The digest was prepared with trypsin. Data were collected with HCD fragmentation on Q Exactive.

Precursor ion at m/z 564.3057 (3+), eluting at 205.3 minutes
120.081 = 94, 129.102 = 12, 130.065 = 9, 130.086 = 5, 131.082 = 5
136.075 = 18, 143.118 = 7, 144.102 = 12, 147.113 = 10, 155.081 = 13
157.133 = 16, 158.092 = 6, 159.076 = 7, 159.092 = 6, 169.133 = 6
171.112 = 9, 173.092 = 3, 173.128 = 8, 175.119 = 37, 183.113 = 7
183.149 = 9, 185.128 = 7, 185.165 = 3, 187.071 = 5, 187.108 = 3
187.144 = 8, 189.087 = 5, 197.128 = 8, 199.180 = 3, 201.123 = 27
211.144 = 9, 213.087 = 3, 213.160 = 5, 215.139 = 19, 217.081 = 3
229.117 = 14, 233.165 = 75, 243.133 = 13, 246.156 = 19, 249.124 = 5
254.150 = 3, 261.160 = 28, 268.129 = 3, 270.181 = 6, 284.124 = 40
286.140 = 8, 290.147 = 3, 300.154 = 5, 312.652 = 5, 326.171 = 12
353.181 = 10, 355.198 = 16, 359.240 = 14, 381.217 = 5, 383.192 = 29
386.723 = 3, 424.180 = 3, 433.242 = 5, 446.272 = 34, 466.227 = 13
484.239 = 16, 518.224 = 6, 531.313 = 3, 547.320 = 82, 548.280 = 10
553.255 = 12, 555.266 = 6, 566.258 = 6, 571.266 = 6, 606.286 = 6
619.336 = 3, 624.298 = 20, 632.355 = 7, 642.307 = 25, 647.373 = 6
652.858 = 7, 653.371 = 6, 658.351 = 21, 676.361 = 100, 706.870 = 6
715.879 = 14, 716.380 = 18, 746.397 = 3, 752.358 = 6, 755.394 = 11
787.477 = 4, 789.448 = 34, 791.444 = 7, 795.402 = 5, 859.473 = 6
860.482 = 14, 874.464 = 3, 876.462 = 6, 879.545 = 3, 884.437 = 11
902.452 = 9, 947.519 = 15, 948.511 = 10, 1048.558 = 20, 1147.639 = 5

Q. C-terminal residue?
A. Arginine (R)

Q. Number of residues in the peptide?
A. Length: 16 residues.

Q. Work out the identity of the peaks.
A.
175.119 → y1
246.156 → y2
359.240 → y3
446.272 → y4
547.320 → y5
676.361 → y6
789.448 → y7
860.482 → y8
947.519 → y9
1048.558 → y10
1147.639 → y11
715.879 → y14++
261.160 → b2
902.452 → b9
158.092 → y1-NH3
658.351 → y6-H2O
706.870 → y14-H2O++
233.165 → a2
874.464 → a9
131.082 → int. SA-CO
155.081 → int. PG
157.133 → int. AI-CO
159.076 → int. SA
173.128 → int. VT-CO
183.113 → int. VT-H2O
183.149 → int. LP-CO
185.128 → int. AI
187.071 → int. GE
189.087 → int. TS
201.123 → int. VT
211.144 → int. LP
215.139 → int. IE-CO
229.117 → int. EV
243.133 → int. IE
268.129 → int. GEV-H2O
284.124 → int. PGE
286.140 → int. GEV
383.192 → int. PGEV
484.239 → int. PGEVT
120.081 → F immonium
716.380 → y14++ isotope

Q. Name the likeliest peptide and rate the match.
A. {"FLPGEVTSAIETSLAR": "high"}

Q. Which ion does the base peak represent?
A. m/z 676.361 corresponds to y6, i.e. the last 6 residues (ETSLAR), charge 1+.